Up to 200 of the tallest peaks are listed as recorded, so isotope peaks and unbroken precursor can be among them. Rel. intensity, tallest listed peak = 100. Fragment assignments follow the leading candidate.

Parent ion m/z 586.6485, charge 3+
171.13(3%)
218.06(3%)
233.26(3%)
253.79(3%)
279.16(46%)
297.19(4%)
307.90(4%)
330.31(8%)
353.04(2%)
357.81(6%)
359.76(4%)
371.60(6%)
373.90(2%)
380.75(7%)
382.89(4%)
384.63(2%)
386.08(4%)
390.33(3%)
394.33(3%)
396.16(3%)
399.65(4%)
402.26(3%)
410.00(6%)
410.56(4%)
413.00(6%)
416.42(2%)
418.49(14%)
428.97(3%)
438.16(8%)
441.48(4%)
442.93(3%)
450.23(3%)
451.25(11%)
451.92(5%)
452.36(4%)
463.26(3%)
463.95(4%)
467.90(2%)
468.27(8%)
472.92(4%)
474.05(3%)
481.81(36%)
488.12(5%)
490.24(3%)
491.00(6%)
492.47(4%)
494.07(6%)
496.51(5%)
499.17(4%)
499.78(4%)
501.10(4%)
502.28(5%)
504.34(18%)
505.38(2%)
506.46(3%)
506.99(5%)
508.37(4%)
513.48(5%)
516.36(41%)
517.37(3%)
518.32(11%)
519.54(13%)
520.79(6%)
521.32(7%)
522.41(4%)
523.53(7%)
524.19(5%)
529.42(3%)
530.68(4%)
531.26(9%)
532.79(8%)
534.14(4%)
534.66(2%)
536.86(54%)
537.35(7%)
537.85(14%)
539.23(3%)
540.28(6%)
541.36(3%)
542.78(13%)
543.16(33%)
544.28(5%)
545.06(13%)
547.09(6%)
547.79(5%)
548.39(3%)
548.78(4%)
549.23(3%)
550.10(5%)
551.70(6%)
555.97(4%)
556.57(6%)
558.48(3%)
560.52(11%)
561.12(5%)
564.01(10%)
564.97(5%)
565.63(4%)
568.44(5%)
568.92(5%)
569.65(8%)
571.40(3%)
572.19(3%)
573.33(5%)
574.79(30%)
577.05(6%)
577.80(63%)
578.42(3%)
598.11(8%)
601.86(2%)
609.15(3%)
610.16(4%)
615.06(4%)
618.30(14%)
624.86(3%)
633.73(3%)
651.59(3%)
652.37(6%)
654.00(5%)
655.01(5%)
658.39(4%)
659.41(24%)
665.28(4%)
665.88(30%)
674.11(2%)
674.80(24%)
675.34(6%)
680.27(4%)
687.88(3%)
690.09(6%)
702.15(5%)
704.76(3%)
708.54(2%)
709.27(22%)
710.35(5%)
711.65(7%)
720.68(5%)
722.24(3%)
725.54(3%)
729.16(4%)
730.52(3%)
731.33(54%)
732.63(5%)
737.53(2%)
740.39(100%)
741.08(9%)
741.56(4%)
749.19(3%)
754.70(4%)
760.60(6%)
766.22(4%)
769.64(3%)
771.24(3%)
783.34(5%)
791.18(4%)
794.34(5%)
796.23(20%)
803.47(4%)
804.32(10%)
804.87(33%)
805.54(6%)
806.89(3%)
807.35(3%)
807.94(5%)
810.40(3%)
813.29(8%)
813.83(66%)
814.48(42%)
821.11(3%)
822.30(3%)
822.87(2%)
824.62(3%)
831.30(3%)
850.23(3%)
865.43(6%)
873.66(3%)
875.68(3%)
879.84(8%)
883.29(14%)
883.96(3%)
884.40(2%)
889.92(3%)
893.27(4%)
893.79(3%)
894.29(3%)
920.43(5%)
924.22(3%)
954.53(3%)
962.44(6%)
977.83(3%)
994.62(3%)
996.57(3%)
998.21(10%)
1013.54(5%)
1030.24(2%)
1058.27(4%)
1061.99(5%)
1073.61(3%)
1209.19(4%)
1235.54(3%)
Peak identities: 279.16 = y2+, 652.37 = y5+, 709.27 = y6+, 796.23 = y7+, 883.29 = y8+, 998.21 = y9+, 418.49 = b1+, 531.26 = b2+, 659.41 = b4+, 330.31 = b4++, 438.16 = b6++, 481.81 = b7++, 1235.54 = b10+, 618.30 = b10++, 674.80 = b11++, 740.39 = b12++, 813.83 = b13++, 516.36 = b8-H2O++, 665.88 = b11-H2O++, 731.33 = b12-H2O++, 804.87 = b13-H2O++, 710.35 = y6+ iso1
ID: [TMTpro]-IIGATDSSGELMFL
Match probability: 0.90
Modifications: a TMTpro tag on the N-terminus
Calculated mass: 1756.9242 Da
Matched intensity: 37%
Backbone bonds with an ion: 12 of 13
Specificity: one end was not made by the enzyme

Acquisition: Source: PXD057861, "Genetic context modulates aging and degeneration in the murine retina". The sample analysed here came from Mus musculus. The sample: material: retina; mixed conditions: nine mouse strains at 4, 12 and 18 months, both sexes, plus pooled carrier channel. Protease used: trypsin. The fragmentation method was CID, and the measurements were made on Orbitrap Eclipse. Fragment tolerance: 0.5 m/z.